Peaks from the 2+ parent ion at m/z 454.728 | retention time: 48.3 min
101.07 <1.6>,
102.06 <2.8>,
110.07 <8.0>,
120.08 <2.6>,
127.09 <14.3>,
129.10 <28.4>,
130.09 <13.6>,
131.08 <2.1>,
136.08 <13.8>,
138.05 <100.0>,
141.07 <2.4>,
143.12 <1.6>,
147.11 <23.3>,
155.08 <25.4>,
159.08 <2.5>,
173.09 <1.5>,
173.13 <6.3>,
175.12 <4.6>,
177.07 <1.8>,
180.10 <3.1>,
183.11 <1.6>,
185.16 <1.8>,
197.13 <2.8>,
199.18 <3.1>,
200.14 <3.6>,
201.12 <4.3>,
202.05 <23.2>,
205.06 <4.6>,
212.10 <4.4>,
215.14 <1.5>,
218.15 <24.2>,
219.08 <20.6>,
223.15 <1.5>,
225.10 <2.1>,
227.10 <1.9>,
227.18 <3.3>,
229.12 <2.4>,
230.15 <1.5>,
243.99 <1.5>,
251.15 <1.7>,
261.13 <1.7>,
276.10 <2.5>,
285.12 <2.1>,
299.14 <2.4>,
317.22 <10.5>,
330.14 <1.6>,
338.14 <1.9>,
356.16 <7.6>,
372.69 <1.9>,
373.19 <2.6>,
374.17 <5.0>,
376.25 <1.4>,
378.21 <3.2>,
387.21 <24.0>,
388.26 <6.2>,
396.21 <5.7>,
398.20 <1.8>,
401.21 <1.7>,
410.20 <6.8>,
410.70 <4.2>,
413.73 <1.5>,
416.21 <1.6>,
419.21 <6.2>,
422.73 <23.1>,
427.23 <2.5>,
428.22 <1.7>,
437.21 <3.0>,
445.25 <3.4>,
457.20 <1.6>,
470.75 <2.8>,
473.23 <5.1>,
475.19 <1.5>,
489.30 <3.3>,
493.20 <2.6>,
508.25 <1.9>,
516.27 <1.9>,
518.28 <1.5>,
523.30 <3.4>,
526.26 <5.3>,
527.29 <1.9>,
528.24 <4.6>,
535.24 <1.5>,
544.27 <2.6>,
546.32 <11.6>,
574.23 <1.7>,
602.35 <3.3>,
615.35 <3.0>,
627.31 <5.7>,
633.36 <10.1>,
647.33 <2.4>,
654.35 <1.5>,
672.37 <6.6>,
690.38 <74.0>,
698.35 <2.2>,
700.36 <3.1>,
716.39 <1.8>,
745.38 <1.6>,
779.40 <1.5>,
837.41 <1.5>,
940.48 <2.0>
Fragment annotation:
690.38  y8
129.10  y1-H2O
155.08  b2-CH4SO
218.15  y2
387.21  y9-CH4SO²⁺
147.11  y1
422.73  p-CH4SO²⁺
219.08  b2
130.09  y1-NH3
546.32  y6
317.22  y3
633.36  y7
356.16  b5-CH4SO
410.20  y9-H2O²⁺
672.37  y8-H2O
388.26  y4
419.21  y9²⁺
627.31  b8-CH4SO
528.24  b7-CH4SO
212.10  b3-CH4SO
201.12  y2-NH3
410.70  y9-NH3²⁺
200.14  y2-H2O
489.30  y5
615.35  y7-H2O
276.10  b3
299.14  b4-CH4SO
698.35  b9-CH4SO
574.23  b7-H2O
837.41  y9
Proposed peptides:
  AM(ox)GSGTAVAK (confident, 99%)
Monoisotopic mass: 907.4433 Da
Share of listed intensity explained: 53%
Backbone bonds with an ion: 9 of 9
Measured neutral mass: 907.441 Da
Peptide ends: one end was not made by the enzyme
Order not fixed by the main ion series: none

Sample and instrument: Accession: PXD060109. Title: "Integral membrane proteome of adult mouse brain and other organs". Species: Mus musculus. The sample: genotype: wild type; material: skeletal muscle; extract: integral membrane fraction (carbonate-extracted); time: adult. Protease for the digest: trypsin.